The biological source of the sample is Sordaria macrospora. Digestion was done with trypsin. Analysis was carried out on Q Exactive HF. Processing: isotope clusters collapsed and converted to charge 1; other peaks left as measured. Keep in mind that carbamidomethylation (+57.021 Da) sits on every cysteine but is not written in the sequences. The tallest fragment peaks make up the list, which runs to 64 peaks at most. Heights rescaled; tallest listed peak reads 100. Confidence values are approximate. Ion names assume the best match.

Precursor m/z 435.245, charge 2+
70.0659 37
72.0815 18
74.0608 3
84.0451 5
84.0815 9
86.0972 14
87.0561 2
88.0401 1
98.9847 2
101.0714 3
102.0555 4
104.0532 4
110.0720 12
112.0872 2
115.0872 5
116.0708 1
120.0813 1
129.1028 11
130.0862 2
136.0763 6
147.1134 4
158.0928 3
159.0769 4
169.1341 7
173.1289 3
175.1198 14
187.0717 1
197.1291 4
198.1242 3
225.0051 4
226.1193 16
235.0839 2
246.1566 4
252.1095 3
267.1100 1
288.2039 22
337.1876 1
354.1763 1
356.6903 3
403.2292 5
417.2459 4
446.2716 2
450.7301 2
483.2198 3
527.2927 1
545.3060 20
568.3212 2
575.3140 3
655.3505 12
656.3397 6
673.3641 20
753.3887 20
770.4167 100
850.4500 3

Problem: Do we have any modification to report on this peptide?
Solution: No, none.

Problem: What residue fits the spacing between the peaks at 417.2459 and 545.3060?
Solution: The distance between the peaks is 128.0601, which fits the residue mass of glutamine (Q), 128.0586.

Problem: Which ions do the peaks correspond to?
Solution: immonium P = 70.0659; immonium V = 72.0815; immonium E-H2O = 84.0451; immonium L/I = 86.0972; immonium Q = 101.0714; immonium E = 102.0555; immonium R-NH3 = 112.0872; y1-NH3 = 158.0928; a2 = 169.1341; y1 = 175.1198; b2 = 197.1291; PQ-CO internal = 198.1242; PQ internal = 226.1193; y2 = 288.2039; y5²⁺ = 337.1876; PQQ internal = 354.1763; y3 = 417.2459; PQQE internal = 483.2198; y4-H2O = 527.2927; y4 = 545.3060; y5-H2O = 655.3505; y5-NH3 = 656.3397; y5 = 673.3641; y6-NH3 = 753.3887; y6 = 770.4167

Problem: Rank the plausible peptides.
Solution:
  VPQQELR: 0.99

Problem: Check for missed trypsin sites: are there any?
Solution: Missed sites: 0.

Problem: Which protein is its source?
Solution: PRO22 (pro22, A0A8S8ZZ05), residues 929 to 935.